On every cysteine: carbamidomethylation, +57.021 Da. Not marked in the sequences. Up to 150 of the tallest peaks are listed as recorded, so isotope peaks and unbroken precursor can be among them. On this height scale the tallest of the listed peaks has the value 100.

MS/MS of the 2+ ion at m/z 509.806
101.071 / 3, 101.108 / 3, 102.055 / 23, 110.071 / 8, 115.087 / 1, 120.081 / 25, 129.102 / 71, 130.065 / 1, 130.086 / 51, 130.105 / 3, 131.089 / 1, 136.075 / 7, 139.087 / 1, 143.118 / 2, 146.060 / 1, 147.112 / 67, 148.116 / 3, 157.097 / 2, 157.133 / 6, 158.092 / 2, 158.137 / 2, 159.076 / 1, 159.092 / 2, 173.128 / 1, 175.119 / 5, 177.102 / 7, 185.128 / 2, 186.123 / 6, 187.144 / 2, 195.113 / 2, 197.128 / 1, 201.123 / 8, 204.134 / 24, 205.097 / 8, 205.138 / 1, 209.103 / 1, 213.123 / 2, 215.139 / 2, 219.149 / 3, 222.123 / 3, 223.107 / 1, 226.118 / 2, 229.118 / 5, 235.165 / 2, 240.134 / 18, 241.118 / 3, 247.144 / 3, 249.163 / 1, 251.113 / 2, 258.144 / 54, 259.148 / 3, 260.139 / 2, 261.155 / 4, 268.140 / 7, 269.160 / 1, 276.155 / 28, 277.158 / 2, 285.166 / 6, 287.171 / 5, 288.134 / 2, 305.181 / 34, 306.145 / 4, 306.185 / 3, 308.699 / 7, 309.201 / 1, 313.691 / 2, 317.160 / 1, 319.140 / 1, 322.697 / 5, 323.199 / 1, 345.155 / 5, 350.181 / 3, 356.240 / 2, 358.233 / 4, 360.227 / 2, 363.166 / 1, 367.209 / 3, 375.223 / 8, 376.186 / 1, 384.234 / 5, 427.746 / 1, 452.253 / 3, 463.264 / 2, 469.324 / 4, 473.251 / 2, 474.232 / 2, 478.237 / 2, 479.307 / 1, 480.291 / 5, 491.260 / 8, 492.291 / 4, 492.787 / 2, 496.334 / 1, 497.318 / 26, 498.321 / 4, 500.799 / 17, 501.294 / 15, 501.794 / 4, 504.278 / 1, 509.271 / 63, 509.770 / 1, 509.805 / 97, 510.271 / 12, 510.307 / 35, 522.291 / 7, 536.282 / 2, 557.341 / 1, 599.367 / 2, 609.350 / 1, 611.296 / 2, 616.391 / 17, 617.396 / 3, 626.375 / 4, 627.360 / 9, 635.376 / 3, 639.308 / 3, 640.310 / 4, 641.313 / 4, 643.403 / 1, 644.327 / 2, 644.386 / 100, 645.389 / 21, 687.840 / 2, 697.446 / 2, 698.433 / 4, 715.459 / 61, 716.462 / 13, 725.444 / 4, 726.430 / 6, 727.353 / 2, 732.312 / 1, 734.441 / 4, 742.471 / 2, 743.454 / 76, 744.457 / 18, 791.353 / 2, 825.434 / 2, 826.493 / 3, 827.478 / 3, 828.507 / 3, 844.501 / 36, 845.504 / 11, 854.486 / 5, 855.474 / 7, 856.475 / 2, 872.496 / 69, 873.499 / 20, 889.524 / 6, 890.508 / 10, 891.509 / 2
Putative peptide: QRVLFVEK - 99%
Elemental formula: C47H79N13O12; Monoisotopic mass: 1017.5971 Da; Share of listed intensity explained: 75%; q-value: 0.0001; Source protein: Large ribosomal subunit protein bL33m (MRPL33, O75394); Organism: Homo sapiens; Neutral mass: 1017.597 Da; Residues the ladder does not order: Q1-R2
Fragment assignments: a(1) = 101.071, Imm-K = 101.108, Imm-E = 102.055, Imm-F = 120.081, y(1)-H2O = 129.102, y(1)-NH3 = 130.086, y(1)-H2O iso1 = 130.105, y(1)-NH3 iso1 = 131.089, y(1) = 147.112, y(1) iso1 = 148.116, int(VE-CO) = 201.123, int(FV-CO) = 219.149, int(VE) = 229.118, int(FV) = 247.144, b(4) 2+ = 249.163, y(2)-H2O = 258.144, y(2)-H2O iso1 = 259.148, b(2)-NH3 = 268.140, y(2) = 276.155, y(2) iso1 = 277.158, b(2) = 285.166, b(5)-H2O 2+ = 313.691, b(5) 2+ = 322.697, b(5) 2+ iso1 = 323.199, a(3) = 356.240, int(VLF) = 360.227, b(3)-NH3 = 367.209, y(3) = 375.223, int(FVE) = 376.186, b(3) = 384.234, b(7)-H2O 2+ = 427.746, a(4) = 469.324, b(4)-H2O = 479.307, b(4)-NH3 = 480.291, b(4) = 497.318, b(4) iso1 = 498.321, parent-H2O 2+ = 500.799, parent-NH3 2+ = 501.294, parent-NH3 2+ iso1 = 501.794, y(4)-H2O = 504.278, parent 2+ = 509.805, parent 2+ iso1 = 510.307, y(4) = 522.291, a(5) = 616.391, a(5) iso1 = 617.396, b(5)-H2O = 626.375, b(5)-NH3 = 627.360, y(5) = 635.376, b(5) = 644.386, b(5) iso1 = 645.389, a(6) = 715.459, a(6) iso1 = 716.462, b(6)-H2O = 725.444, b(6)-NH3 = 726.430, y(6) = 734.441, b(6) = 743.454, b(6) iso1 = 744.457, a(7) = 844.501, a(7) iso1 = 845.504, b(7)-H2O = 854.486, b(7)-NH3 = 855.474, b(7)-NH3 iso1 = 856.475, b(7) = 872.496, b(7) iso1 = 873.499

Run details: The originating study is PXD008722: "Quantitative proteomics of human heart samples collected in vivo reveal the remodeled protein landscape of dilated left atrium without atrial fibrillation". Origin (species): Homo sapiens. Enzyme: trypsin. Measured on Q Exactive (HCD).